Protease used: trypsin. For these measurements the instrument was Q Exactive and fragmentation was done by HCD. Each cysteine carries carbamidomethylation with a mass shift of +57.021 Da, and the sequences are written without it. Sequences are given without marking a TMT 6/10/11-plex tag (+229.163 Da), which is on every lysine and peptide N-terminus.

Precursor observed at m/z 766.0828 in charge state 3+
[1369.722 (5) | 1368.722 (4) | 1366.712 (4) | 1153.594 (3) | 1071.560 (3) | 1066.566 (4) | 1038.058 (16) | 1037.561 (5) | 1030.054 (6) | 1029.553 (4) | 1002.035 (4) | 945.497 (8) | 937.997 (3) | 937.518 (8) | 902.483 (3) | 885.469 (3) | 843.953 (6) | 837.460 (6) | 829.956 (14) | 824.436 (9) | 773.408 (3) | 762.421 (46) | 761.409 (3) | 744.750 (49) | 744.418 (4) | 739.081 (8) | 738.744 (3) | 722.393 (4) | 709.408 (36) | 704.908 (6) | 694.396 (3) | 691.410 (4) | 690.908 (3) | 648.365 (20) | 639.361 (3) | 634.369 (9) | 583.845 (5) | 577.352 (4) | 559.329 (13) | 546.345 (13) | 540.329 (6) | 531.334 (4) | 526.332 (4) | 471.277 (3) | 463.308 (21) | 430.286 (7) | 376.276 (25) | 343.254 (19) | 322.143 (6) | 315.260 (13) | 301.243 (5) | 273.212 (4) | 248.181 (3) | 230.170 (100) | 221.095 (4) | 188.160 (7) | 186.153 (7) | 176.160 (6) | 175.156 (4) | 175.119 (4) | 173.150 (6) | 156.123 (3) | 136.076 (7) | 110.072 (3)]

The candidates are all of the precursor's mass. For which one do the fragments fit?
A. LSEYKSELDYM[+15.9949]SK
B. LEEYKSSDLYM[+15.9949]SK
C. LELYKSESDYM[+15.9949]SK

A (LSEYKSELDYM[+15.9949]SK). Matches among the b and y ions: 13 for A, 7 for B and 7 for C.

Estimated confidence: 99%
Annotation:
136.076,imm. Y
230.170,cleaved tag
315.260,a1
343.254,b1
376.276,y1
430.286,b2
463.308,y2
531.334,a3
540.329,b5^2
546.345,y3-CH4SO
559.329,b3
583.845,b6^2
639.361,b7-H2O^2
648.365,b7^2
694.396,a4
704.908,b8^2
709.408,y4-CH4SO
722.393,b4
744.750,precursor-CH4SO^3
762.421,b9^2
773.408,y4
824.436,y5-CH4SO
843.953,b10^2
937.518,y6-CH4SO
1066.566,y7-CH4SO
1153.594,y8-CH4SO